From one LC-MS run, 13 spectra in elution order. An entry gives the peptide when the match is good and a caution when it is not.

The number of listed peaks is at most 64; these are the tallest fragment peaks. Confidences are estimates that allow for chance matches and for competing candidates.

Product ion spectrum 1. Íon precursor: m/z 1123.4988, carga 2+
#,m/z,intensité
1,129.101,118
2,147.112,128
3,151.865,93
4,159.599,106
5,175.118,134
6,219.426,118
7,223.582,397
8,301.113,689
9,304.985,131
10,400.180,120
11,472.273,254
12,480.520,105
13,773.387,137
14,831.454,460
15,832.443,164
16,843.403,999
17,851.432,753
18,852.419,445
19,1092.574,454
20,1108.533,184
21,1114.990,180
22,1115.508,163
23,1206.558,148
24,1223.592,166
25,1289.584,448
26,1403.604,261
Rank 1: N(+0.98)GQVC(+57.02)FSTQDHKPC(+57.02)NPVEK (0.85)
Modified residues: deamidation on N1, carbamidomethylation on C5 and carbamidomethylation on C14
Matched peaks:
843.403	y7+
301.113	b3+
1403.604	b12+
472.273	y4+
1114.990	prec-NH3++
1223.592	y10+
1206.558	y10-NH3+
147.112	y1+
400.180	b4+
129.101	y1-H2O+

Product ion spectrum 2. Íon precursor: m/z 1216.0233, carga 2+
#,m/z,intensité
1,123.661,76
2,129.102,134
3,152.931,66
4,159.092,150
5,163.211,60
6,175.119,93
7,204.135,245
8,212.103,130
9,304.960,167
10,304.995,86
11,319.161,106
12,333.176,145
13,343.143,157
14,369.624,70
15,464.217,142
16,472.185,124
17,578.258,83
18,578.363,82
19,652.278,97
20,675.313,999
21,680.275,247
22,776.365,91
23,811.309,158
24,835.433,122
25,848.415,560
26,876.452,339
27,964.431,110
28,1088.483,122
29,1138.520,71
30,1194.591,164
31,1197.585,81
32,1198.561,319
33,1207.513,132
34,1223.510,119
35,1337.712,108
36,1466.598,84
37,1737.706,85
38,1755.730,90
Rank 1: DANQNHMGQNLQDSTTPNMEGK as its M+1 isotope (0.90)
Modified residues: none
Matched peaks:
675.313	y6+
680.275	b6+
204.135	y2+
811.309	b7+
343.143	internal-PNM
333.176	y3+
464.217	y4+
129.102	y1-H2O+
1207.513	y11+
212.103	internal-PN
472.185	internal-PNME
1223.510	b11+
964.431	y9+
652.278	a6+
776.365	y7+
1755.730	b16+
1737.706	b16-H2O+
1466.598	b13+
578.258	y5+

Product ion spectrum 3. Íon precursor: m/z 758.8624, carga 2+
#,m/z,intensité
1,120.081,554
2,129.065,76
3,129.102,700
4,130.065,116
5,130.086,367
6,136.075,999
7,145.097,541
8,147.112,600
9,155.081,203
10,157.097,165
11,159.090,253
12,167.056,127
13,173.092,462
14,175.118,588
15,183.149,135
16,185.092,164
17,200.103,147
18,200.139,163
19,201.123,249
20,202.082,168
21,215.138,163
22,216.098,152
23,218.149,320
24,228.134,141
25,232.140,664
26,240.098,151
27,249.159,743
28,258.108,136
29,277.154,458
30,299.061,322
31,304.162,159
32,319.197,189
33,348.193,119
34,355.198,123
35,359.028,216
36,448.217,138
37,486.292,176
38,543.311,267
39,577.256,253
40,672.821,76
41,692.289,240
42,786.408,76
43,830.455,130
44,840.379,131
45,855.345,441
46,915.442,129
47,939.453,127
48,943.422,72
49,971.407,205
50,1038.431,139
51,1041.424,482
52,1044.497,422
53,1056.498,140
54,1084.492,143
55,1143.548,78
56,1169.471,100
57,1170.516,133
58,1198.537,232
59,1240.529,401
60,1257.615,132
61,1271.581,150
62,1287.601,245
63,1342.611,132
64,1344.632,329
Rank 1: TASNVEEAFINTAK with a sodium ion in place of a proton (+21.982 Da); the site is not settled (0.90)
Matched peaks:
129.102	y1-H2O+
147.112	y1+
120.081	imm(F)
145.097	a2+
173.092	b2+
1044.497	y9+
130.086	y1-NH3+
1344.632	y12+
218.149	y2+
201.123	y2-NH3+
1198.537	b11+
971.407	b9+
155.081	b2-H2O+
319.197	y3+
200.139	y2-H2O+
1084.492	b10+
1056.498	a10+
1257.615	y11+
915.442	y8+
1143.548	y10+
672.821	y12++

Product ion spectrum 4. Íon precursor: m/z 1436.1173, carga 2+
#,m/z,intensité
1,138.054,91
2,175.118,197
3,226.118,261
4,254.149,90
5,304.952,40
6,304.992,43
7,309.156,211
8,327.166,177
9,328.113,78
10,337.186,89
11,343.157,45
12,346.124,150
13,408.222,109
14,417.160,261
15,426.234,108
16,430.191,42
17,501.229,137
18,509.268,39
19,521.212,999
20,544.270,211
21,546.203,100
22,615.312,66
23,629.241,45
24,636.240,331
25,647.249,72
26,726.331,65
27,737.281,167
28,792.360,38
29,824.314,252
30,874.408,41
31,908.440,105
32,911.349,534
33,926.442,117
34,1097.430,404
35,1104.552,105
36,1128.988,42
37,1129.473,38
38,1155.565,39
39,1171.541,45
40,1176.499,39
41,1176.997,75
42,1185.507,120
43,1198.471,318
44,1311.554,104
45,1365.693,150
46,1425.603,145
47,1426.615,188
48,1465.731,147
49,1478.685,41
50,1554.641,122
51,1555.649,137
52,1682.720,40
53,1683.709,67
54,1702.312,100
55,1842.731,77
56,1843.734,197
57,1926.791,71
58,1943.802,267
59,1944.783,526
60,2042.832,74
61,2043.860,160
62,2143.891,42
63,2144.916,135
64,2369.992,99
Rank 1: ASLNDPQTVTC(+57.02)QENLTWSSTN(+0.98)GC(+57.02)ER as its M+2 isotope (0.75)
Matched peaks:
521.212	y4+
911.349	y8+
1097.430	y9+
636.240	y5+
1198.471	y10+
1943.802	y16+
226.118	internal-PQ
824.314	y7+
309.156	internal-PQT-H2O
175.118	y1+
1843.734	y15+ iso1
1426.615	prec-NH3++
327.166	internal-PQT
737.281	y6+
1425.603	y12+
1555.649	y13+ iso1
501.229	b5+
1554.641	y13+
926.442	b9+
426.234	internal-PQTV
908.440	b9-H2O+
1311.554	y11+
254.149	b3-H2O+
1842.731	y15+
1176.997	y20-NH3++ iso1
2042.832	y17+
726.331	b7+
2143.891	y18+
430.191	internal-SLND
1682.720	y14+
1176.499	y20-NH3++

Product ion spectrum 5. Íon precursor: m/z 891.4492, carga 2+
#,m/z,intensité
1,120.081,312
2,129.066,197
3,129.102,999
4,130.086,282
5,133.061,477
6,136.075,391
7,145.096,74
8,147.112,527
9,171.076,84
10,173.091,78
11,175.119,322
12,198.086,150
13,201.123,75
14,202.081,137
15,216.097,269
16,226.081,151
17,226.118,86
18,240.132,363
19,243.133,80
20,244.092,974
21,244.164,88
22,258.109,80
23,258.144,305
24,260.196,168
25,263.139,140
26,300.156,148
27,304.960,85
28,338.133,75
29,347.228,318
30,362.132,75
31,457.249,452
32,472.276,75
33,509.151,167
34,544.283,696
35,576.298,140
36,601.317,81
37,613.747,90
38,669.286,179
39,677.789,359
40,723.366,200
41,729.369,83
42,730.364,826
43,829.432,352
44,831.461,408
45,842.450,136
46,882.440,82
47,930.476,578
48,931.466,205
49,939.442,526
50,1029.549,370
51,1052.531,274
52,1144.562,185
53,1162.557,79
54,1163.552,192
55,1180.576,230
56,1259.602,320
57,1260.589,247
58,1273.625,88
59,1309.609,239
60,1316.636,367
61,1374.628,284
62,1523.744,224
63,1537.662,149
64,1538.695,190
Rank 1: KETLEQLSEFNDSLK as its M+1 isotope (0.99)
Modified residues: none
Matched peaks:
129.102	y1-H2O+
147.112	y1+
939.442	y8+
240.132	b2-H2O+
347.228	y3+
120.081	imm(F)
258.144	b2+
130.086	y1-NH3+
1052.531	y9+
1309.609	y11+
1180.576	y10+
1523.744	y13+
723.366	y6+
1163.552	y10-NH3+
260.196	y2+
576.298	y5+
842.450	b7+
729.369	b6+
882.440	prec-NH3++
601.317	b5+
1162.557	y10-H2O+
472.276	b4+

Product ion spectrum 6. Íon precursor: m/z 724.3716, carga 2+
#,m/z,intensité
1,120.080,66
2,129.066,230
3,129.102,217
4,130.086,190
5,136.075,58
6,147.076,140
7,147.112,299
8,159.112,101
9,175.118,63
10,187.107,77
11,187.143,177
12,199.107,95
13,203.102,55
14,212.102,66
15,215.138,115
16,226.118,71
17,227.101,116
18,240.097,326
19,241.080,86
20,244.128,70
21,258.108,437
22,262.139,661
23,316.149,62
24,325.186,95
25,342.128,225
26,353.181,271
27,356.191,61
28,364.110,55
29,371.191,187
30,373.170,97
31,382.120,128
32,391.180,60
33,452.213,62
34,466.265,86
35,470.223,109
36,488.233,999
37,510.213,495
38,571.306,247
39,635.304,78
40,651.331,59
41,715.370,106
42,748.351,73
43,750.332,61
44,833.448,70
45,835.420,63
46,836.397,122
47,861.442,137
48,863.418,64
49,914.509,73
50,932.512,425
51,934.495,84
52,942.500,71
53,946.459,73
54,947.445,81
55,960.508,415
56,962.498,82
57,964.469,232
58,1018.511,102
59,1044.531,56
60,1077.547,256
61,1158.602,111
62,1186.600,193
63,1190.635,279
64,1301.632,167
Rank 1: unknown

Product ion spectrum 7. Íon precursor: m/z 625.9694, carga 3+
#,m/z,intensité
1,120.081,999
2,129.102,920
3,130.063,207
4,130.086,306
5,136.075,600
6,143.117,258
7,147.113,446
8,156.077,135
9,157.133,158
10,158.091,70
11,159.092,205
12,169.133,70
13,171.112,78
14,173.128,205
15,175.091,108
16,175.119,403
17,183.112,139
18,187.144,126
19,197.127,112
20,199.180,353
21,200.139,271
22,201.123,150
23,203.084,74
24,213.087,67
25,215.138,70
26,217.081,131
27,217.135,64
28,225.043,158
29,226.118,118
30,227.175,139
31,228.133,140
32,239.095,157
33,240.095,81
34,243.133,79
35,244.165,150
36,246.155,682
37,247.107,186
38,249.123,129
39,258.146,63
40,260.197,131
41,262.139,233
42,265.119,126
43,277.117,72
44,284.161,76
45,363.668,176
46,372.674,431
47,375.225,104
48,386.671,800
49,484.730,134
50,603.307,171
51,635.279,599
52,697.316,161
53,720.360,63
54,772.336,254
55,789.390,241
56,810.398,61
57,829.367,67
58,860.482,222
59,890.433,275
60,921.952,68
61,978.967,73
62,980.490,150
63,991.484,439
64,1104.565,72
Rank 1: RDTFN(+0.98)HLTTWLEDAR (0.90)
Modified residues: deamidation on N5
Matched peaks:
120.081	imm(F)
386.671	b6++
246.155	y2+
635.279	b5+
991.484	y8+
175.119	y1+
890.433	y7+
772.336	b6+
789.390	y6+
159.092	imm(W)
603.307	y5+
484.730	b8-H2O++
1104.565	y9+
158.091	y1-NH3+

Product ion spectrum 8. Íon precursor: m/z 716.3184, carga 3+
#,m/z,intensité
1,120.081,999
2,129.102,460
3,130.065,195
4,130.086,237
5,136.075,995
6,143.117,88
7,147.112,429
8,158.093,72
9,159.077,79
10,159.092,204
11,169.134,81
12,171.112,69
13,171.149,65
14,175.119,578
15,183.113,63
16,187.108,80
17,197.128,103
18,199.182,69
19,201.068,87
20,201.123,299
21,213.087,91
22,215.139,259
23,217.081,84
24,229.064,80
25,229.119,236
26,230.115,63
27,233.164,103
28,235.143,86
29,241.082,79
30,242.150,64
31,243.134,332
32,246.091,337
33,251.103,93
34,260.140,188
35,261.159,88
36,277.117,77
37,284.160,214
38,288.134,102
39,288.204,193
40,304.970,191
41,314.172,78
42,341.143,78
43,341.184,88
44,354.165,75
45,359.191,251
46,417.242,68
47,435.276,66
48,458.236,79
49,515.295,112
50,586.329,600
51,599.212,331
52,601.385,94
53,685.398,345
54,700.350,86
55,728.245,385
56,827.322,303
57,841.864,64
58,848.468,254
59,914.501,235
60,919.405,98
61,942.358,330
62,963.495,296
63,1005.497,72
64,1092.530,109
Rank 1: MNLSEEVDLEDYVARPDK and an aluminium ion in place of three protons (+23.958 Da), position not fixed by the fragments (0.90)
Matched peaks:
136.075	imm(Y)
586.329	y5+
129.102	y1-H2O+
147.112	y1+
728.245	b6+
685.398	y6+
246.091	b2+
243.134	internal-LE
599.212	b5+
942.358	b8+
827.322	b7+
201.123	internal-LS
963.495	y8+
215.139	internal-LE-CO
848.468	y7+
359.191	y3+
130.086	y1-NH3+
229.119	internal-EV
515.295	y4+
1092.530	y9+
213.087	internal-PD
143.117	internal-VA-CO
341.184	y3-H2O+
229.064	b2-NH3+
171.112	internal-VA
183.113	internal-LS-H2O

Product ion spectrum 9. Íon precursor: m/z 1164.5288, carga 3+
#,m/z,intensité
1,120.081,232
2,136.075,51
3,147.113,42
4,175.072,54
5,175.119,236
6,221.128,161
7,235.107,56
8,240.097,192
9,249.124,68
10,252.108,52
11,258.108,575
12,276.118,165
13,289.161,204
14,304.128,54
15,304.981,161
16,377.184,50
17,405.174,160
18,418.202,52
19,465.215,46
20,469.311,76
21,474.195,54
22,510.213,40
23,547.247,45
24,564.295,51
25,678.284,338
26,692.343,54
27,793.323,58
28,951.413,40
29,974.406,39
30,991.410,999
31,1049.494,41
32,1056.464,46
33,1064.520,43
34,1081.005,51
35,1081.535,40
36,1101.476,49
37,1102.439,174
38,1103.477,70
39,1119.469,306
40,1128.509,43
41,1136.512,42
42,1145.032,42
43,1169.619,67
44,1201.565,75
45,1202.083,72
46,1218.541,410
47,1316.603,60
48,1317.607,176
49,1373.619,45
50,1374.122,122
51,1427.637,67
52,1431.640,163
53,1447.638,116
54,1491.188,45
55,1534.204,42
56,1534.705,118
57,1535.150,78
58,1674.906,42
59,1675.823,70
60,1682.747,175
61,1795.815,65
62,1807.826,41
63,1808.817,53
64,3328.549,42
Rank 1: SSTFSSFDNDIENHLIGGHNVVQPTDMEENR as its M+2 isotope (0.60) or SSTFSSFDN(+0.98)DIENHLIGGHNVVQPTDMEENR as its M+1 isotope (0.15) or SSTFSSFDNDIEN(+0.98)HLIGGHNVVQPTDMEENR as its M+1 isotope (0.15)
Matched peaks, taking the likeliest candidate:
991.410	y8+
258.108	b3-H2O+
1218.541	y10+
678.284	y5+
1119.469	y9+
175.119	y1+
120.081	imm(F)
289.161	y2+
1317.607	y11+
1682.747	y15+
1102.439	y9-NH3+
276.118	b3+
1431.640	y12+
221.128	internal-TF-CO
405.174	b4-H2O+
1374.122	y24++ iso1
1534.705	y27++ iso1
1201.565	y21++
249.124	internal-TF
1795.815	y16+
793.323	y6+
235.107	internal-FS
175.072	b2+
1808.817	b16+ iso1
418.202	y3+
252.108	internal-NH
1101.476	y9-H2O+
547.247	y4+
1373.619	y24++
1136.512	b21++
1145.032	y20++
1534.204	y27++
1807.826	b16+
510.213	b5+

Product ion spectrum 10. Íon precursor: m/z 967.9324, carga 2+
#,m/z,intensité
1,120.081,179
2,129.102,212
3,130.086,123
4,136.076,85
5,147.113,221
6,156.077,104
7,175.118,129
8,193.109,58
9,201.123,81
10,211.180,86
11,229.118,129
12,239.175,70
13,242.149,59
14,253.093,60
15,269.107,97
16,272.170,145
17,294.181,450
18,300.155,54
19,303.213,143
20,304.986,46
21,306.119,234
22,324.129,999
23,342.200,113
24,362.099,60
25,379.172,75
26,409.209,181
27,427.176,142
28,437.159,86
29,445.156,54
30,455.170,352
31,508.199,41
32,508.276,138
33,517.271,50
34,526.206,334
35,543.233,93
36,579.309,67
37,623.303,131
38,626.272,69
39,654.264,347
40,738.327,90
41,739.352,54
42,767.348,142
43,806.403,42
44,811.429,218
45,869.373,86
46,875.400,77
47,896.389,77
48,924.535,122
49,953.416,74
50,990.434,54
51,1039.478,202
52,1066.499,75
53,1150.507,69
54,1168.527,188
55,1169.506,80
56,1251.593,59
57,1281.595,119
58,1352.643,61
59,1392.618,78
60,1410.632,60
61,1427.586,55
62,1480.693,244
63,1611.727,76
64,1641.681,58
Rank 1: ADHMAQIEGLMDDVDFK (0.99)
Modified residues: none
Matched peaks:
324.129	b3+
294.181	y2+
455.170	b4+
654.264	b6+
526.206	b5+
1480.693	y13+
306.119	b3-H2O+
147.113	y1+
129.102	y1-H2O+
1039.478	y9+
1168.527	y10+
409.209	y3+
120.081	imm(F)
427.176	a4+
767.348	b7+
508.276	y4+
623.303	y5+
130.086	y1-NH3+
1281.595	y11+
269.107	internal-HM
738.327	y6+
437.159	b4-H2O+
869.373	y7+
1392.618	y12-NH3+
896.389	b8+
1611.727	y14+
1066.499	b10+
953.416	b9+
1150.507	y10-H2O+
626.272	a6+
253.093	internal-DH
362.099	internal-MDD
242.149	internal-QI
1641.681	b15+
1427.586	b13+
445.156	internal-DDVD
739.352	a7+
300.155	internal-IEG
508.199	b5-H2O+

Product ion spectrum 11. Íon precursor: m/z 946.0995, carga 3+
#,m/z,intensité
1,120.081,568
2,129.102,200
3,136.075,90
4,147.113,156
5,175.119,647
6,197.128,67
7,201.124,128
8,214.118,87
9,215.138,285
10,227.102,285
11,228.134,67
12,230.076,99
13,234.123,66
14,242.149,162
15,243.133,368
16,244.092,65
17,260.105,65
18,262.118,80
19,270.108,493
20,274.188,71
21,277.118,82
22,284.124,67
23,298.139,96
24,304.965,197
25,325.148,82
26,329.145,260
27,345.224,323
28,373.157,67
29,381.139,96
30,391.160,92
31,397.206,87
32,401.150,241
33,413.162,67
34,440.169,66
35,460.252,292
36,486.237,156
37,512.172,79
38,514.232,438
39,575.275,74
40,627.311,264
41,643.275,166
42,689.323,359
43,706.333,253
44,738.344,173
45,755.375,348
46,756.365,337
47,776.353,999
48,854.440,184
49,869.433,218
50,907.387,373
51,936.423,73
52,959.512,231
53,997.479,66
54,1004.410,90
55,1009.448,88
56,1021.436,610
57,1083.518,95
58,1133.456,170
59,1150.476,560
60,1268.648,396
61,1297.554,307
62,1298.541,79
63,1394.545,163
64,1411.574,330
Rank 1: IEPGDMLLQVNDVNFENMSNDDAVR as its M+1 isotope (0.98)
Modified residues: none
Matched peaks:
776.353	y7+
175.119	y1+
1021.436	y9+
120.081	imm(F)
1150.476	y10+
270.108	internal-PGD
514.232	internal-PGDML
907.387	y8+
243.133	b2+
689.323	y6+
756.365	b7+
1411.574	y12+
345.224	y3+
1297.554	y11+
460.252	y4+
215.138	a2+
227.102	internal-EP
329.145	internal-VND
401.150	internal-PGDM
869.433	b8+
738.344	b7-H2O+
1133.456	y10-NH3+
643.275	b6+
1394.545	y12-NH3+
242.149	internal-LQ
230.076	internal-ND
391.160	internal-NFE
1004.410	y9-NH3+
214.118	internal-VN
397.206	b4+
277.118	internal-FE
262.118	internal-NF
575.275	y5+
274.188	y2+
228.134	internal-QV
284.124	internal-EPG
234.123	internal-NF-CO
244.092	internal-EN

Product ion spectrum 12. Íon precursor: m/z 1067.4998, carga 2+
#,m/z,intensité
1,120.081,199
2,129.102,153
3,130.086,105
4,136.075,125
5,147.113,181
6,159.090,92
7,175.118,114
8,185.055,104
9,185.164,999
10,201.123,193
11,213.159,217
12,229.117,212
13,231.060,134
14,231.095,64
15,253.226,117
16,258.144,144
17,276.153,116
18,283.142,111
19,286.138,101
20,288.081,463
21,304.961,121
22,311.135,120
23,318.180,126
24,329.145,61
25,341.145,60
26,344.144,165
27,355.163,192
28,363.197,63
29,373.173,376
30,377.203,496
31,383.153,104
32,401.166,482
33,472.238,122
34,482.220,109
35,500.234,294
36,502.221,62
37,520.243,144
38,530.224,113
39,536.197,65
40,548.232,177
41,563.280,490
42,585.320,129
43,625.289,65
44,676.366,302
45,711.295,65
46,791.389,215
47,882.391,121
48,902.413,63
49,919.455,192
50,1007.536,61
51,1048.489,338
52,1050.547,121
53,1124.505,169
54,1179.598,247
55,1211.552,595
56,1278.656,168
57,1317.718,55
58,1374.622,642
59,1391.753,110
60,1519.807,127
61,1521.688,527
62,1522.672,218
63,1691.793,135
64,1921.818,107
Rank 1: VIN(+0.98)DGLFYYEQDLWTEK (0.95)
Modified residues: deamidation on N3
Matched peaks:
185.164	a2+
1374.622	y10+
1211.552	y9+
1521.688	y11+
377.203	y3+
563.280	y4+
401.166	internal-IN(+0.98)DG
288.081	internal-N(+0.98)DG
1048.489	y8+
676.366	y5+
500.234	b5+
213.159	b2+
791.389	y6+
229.117	internal-IN(+0.98)
120.081	imm(F)
201.123	internal-IN(+0.98)-CO
919.455	y7+
147.113	y1+
344.144	internal-IN(+0.98)D
129.102	y1-H2O+
258.144	y2-H2O+
1691.793	y13+
231.060	internal-N(+0.98)D
318.180	internal-GLF
136.075	imm(Y)
472.238	a5+
311.135	internal-FY
276.153	y2+
283.142	internal-FY-CO
482.220	b5-H2O+
1921.818	y15+
130.086	y1-NH3+
286.138	internal-DGL
159.090	imm(W)
536.197	internal-YEQD
231.095	internal-TE
902.413	y7-NH3+

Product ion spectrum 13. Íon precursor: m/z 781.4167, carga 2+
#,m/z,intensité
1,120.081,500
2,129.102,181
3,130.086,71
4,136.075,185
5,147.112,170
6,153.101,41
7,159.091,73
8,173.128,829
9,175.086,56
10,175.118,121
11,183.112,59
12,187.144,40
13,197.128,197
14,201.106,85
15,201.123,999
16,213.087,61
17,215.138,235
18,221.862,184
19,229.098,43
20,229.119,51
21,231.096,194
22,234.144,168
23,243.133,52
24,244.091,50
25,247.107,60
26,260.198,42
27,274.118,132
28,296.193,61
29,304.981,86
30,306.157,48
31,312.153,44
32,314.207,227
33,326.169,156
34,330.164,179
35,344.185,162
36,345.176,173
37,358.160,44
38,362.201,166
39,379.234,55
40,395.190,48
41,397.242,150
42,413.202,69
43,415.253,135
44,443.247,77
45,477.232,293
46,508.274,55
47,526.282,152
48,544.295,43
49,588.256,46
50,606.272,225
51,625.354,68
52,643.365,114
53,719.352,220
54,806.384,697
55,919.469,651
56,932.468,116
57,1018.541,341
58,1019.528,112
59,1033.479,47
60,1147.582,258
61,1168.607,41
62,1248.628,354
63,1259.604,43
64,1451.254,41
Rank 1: SLLTEVISLEN(+0.98)QSK (0.99)
Modified residues: deamidation on N11
Matched peaks:
201.123	b2+
173.128	a2+
806.384	y7+
919.469	y8+
1248.628	y11+
1018.541	y9+
477.232	y4+
1147.582	y10+
215.138	internal-LT
314.207	b3+
606.272	y5+
719.352	y6+
197.128	internal-LT-H2O
231.096	internal-TE
129.102	y1-H2O+
330.164	internal-TEV
345.176	y3-NH3+
147.112	y1+
234.144	y2+
362.201	y3+
526.282	b5-H2O+
397.242	b4-H2O+
415.253	b4+
643.365	b6+
443.247	internal-LTEV
130.086	y1-NH3+
625.354	b6-H2O+
296.193	b3-H2O+
213.087	internal-TE-H2O
183.112	b2-H2O+
243.133	internal-LE
229.119	internal-EV
244.091	internal-N(+0.98)Q
588.256	y5-H2O+
358.160	internal-LEN(+0.98)
312.153	internal-TEV-H2O
544.295	b5+
187.144	internal-LT-CO

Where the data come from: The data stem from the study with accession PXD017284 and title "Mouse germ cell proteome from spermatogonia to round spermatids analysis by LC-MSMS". The sample comes from Mus musculus. Sample conditions: material: male germ cells; time: round spermatids; fraction: fraction 1. Digested with trypsin. Precursors were fragmented using HCD; instrument: Q Exactive HF.